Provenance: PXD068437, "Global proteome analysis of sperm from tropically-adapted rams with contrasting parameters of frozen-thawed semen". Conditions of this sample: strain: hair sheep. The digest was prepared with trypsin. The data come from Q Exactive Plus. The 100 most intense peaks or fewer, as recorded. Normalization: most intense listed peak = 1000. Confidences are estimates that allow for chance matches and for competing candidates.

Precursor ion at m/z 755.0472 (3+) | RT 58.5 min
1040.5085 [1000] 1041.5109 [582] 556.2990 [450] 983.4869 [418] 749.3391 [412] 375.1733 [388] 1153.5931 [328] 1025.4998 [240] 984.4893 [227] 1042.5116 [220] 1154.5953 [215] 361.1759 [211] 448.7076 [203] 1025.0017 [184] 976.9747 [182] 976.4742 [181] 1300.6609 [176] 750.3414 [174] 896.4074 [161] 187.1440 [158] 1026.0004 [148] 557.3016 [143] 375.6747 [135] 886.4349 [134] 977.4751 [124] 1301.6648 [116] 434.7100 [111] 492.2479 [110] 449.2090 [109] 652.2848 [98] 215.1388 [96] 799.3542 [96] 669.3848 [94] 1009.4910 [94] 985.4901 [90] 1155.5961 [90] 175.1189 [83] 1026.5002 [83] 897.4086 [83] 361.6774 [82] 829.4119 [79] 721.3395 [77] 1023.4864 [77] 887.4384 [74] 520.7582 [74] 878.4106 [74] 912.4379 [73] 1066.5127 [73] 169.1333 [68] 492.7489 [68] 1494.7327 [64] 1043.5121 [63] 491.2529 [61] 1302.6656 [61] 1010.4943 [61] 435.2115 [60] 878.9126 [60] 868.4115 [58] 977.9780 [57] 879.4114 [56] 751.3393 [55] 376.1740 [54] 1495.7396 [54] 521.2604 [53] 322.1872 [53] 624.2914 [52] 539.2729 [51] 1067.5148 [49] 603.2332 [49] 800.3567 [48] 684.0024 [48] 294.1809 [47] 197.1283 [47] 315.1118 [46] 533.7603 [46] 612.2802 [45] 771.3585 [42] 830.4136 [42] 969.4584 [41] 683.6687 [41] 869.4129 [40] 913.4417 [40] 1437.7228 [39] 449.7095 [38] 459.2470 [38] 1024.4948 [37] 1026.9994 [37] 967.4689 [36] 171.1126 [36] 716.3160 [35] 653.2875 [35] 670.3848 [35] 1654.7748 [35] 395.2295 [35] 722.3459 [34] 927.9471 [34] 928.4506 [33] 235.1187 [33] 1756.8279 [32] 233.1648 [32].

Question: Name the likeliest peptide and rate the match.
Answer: {"ITPPVTC[Carbamidomethyl]GHFIGPGC[Carbamidomethyl]LPHFR": 0.99}

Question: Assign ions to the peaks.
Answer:
m/z 171.1126: internal IG
m/z 175.1189: y1
m/z 187.1440: a2
m/z 197.1283: b2-H2O
m/z 215.1388: b2
m/z 235.1187: internal PH
m/z 294.1809: b3-H2O
m/z 315.1118: internal PGC[Carbamidomethyl]
m/z 322.1872: y2
m/z 395.2295: internal TPPV
m/z 459.2470: y3
m/z 492.2479: y8++
m/z 492.7489: y8++ M+1
m/z 520.7582: y9++
m/z 521.2604: y9++ M+1
m/z 539.2729: y4-NH3
m/z 556.2990: y4
m/z 557.3016: y4 M+1
m/z 612.2802: internal PPVTC[Carbamidomethyl]G
m/z 652.2848: internal PVTC[Carbamidomethyl]GH
m/z 653.2875: internal PVTC[Carbamidomethyl]GH M+1
m/z 669.3848: y5
m/z 670.3848: y5 M+1
m/z 683.6687: y18+++
m/z 684.0024: y18+++ M+1
m/z 829.4119: y6
m/z 830.4136: y6 M+1
m/z 878.4106: y15++
m/z 878.9126: y15++ M+1
m/z 879.4114: y15++ M+2
m/z 886.4349: y7
m/z 887.4384: y7 M+1
m/z 927.9471: y16++
m/z 928.4506: y16++ M+1
m/z 967.4689: y17-H2O++
m/z 976.4742: y17++
m/z 976.9747: y17++ M+1
m/z 977.4751: y17++ M+2
m/z 977.9780: y17++ M+3
m/z 983.4869: y8
m/z 984.4893: y8 M+1
m/z 985.4901: y8 M+2
m/z 1023.4864: y9-NH3
m/z 1024.4948: y9-NH3 M+1
m/z 1025.0017: y18++
m/z 1025.4998: y18++ M+1
m/z 1026.0004: y18++ M+2
m/z 1026.5002: y18++ M+3
m/z 1040.5085: y9
m/z 1041.5109: y9 M+1
m/z 1042.5116: y9 M+2
m/z 1043.5121: y9 M+3
m/z 1066.5127: y19-H2O++
m/z 1153.5931: y10
m/z 1154.5953: y10 M+1
m/z 1155.5961: y10 M+2
m/z 1300.6609: y11
m/z 1301.6648: y11 M+1
m/z 1302.6656: y11 M+2
m/z 1437.7228: y12
m/z 1494.7327: y13
m/z 1495.7396: y13 M+1
m/z 1654.7748: y14